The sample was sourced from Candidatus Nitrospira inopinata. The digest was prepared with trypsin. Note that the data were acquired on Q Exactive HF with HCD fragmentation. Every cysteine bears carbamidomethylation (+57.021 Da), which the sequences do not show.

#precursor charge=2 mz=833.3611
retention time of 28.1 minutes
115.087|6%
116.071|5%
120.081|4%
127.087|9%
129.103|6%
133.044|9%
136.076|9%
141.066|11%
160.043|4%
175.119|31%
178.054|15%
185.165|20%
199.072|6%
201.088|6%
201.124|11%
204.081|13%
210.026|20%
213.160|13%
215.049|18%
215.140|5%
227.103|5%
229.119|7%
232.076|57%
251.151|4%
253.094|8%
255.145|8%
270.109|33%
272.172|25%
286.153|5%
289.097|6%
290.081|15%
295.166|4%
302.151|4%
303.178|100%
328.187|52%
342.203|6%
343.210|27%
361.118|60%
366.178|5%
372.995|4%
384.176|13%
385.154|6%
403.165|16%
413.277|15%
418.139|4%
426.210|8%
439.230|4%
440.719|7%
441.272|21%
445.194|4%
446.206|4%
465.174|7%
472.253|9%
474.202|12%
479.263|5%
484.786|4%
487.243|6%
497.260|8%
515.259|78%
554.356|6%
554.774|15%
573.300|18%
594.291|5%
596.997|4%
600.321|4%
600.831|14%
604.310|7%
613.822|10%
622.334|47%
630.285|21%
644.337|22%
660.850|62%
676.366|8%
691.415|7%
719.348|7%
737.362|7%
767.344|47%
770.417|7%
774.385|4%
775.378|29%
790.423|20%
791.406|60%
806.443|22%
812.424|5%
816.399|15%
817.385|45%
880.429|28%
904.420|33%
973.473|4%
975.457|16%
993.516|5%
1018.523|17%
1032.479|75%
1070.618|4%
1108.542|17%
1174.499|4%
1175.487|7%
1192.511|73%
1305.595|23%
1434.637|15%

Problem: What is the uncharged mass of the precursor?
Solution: 1664.708 Da, calculated as (m/z − 1.00728) × 2.

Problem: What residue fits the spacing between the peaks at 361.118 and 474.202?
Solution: The distance between the peaks is 113.084, which fits the residue mass of leucine or isoleucine (L/I), 113.084.

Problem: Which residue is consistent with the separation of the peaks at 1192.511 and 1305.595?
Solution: With a residue mass of 113.084, leucine or isoleucine (L/I) matches the gap of 113.084.

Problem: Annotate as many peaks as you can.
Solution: {"175.119": "y1 +R", "272.172": "y2 +P", "343.210": "y3 +A", "472.253": "y4 +E", "573.300": "y5 +T", "644.337": "y6 +A", "775.378": "y7 +M", "904.420": "y8 +E", "975.457": "y9 +A", "1032.479": "y10 +G", "1192.511": "y11 +C", "1305.595": "y12 +L", "1434.637": "y13 +E", "232.076": "b2 +AC", "361.118": "b3 +E", "474.202": "b4 +L", "255.145": "y2-17", "1174.499": "y11-18", "1175.487": "y11-17", "204.081": "a2", "446.206": "a4", "289.097": "int. CGA", "385.154": "int. CEL-18", "403.165": "int. CEL", "418.139": "int. CGAE", "133.044": "imm C(cam)"}

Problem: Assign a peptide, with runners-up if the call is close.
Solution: ACELCGAEMATEAPR
P(correct): 0.99
Not ruled out: none in contention

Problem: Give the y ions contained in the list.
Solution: y1, y2, y3, y4, y5, y6, y7, y8, y9, y10, y11, y12 and y13.